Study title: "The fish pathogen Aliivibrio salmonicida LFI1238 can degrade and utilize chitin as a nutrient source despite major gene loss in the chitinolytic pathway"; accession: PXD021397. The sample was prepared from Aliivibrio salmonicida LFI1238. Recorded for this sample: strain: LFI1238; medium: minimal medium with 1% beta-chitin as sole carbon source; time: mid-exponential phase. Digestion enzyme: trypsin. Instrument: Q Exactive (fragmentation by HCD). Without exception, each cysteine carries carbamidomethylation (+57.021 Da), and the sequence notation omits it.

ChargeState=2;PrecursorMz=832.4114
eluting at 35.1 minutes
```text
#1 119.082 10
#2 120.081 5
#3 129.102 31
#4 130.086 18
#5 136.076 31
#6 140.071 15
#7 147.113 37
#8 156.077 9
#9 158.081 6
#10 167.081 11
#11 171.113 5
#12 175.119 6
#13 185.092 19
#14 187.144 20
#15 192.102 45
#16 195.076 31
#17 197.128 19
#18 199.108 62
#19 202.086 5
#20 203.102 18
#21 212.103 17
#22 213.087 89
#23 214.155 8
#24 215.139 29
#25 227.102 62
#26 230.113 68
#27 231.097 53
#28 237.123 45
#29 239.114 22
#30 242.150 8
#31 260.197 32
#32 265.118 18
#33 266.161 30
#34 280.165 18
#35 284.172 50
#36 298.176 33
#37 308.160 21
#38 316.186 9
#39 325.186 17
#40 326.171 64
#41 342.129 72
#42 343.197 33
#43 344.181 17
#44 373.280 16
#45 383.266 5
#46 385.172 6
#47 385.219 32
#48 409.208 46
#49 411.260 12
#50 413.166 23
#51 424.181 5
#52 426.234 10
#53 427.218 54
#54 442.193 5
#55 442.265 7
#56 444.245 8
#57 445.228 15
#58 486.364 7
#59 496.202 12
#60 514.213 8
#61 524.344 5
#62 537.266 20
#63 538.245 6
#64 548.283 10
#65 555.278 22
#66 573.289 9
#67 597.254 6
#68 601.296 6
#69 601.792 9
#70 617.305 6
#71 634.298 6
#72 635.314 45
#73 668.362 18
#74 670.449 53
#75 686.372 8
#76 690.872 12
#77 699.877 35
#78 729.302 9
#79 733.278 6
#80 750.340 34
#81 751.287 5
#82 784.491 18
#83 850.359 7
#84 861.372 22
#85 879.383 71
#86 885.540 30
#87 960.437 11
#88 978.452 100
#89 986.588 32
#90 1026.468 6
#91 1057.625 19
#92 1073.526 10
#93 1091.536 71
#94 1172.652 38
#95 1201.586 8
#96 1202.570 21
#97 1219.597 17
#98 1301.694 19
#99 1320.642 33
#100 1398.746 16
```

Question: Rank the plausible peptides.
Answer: ETITQLVEDSYTHK (confidence 99%)

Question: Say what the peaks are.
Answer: 147.11: y1, 284.17: y2, 385.22: y3, 548.28: y4, 635.31: y5, 750.34: y6, 879.38: y7, 978.45: y8, 1091.54: y9, 1219.60: y10, 1320.64: y11, 231.10: b2, 344.18: b3, 445.23: b4, 573.29: b5, 686.37: b6, 129.10: y1-H2O, 130.09: y1-NH3, 266.16: y2-H2O, 617.31: y5-H2O, 861.37: y7-H2O, 960.44: y8-H2O, 1073.53: y9-H2O, 537.27: y9-H2O(2+), 1201.59: y10-H2O, 1202.57: y10-NH3, 601.30: y10-H2O(2+), 601.79: y10-NH3(2+), 213.09: b2-H2O, 326.17: b3-H2O, 427.22: b4-H2O, 555.28: b5-H2O, 668.36: b6-H2O, 203.10: a2, 316.19: a3, 187.14: internal TI-CO, 197.13: internal TI-H2O, 212.10: internal TQ-H2O, 214.16: internal QL-CO, 215.14: internal TI, 230.11: internal TQ, 239.11: internal TH, 242.15: internal QL, 325.19: internal ITQ-H2O, 343.20: internal ITQ, 442.27: internal TQLV, 444.25: internal TITQ, 136.08: immonium Y
Apparently also in the isolation window: YTPEDATTNPSLILK, charge 2, m/z 831.93; its peaks: 260.20: y2, 265.12: b2, 373.28: y3, 486.36: y4, 670.45: y6, 784.49: y7, 885.54: y8, 986.59: y9, 1057.63: y10, 1172.65: y11, 1301.69: y12, 1398.75: y13